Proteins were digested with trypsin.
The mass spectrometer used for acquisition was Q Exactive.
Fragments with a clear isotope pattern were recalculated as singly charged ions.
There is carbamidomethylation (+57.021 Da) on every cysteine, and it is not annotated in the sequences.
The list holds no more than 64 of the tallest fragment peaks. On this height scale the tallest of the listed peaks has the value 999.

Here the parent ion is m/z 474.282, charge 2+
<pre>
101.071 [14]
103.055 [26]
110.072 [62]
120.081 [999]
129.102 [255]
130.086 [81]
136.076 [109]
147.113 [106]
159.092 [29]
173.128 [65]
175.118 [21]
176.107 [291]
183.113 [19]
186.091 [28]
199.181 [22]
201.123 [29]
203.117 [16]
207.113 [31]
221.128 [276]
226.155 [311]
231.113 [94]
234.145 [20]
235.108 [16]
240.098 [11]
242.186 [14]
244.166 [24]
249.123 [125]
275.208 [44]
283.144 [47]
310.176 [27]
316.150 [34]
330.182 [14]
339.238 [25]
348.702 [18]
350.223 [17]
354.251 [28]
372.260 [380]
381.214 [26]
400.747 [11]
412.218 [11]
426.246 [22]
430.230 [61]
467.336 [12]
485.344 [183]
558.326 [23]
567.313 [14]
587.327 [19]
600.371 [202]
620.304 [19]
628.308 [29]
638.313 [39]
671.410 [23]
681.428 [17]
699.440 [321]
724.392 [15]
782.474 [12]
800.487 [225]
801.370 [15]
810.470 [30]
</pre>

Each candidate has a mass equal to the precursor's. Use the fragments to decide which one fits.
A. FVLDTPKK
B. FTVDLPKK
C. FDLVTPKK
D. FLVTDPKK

Option: B; peptide: FTVDLPKK.

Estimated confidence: 99%
Identified fragments: imm F = 120.081, y1-H2O = 129.102, y1-NH3 = 130.086, y1 = 147.113, TV-CO internal = 173.128, TV-H2O internal = 183.113, TV internal = 201.123, a2 = 221.128, PK internal = 226.155, b2-H2O = 231.113, b2 = 249.123, y2 = 275.208, TVD internal = 316.150, b3-H2O = 330.182, LPK internal = 339.238, y6²⁺ = 350.223, y3-H2O = 354.251, y3 = 372.260, y7²⁺ = 400.747, y4-H2O = 467.336, y4 = 485.344, y5 = 600.371, y6-H2O = 681.428, y6 = 699.440, y7-H2O = 782.474, y7 = 800.487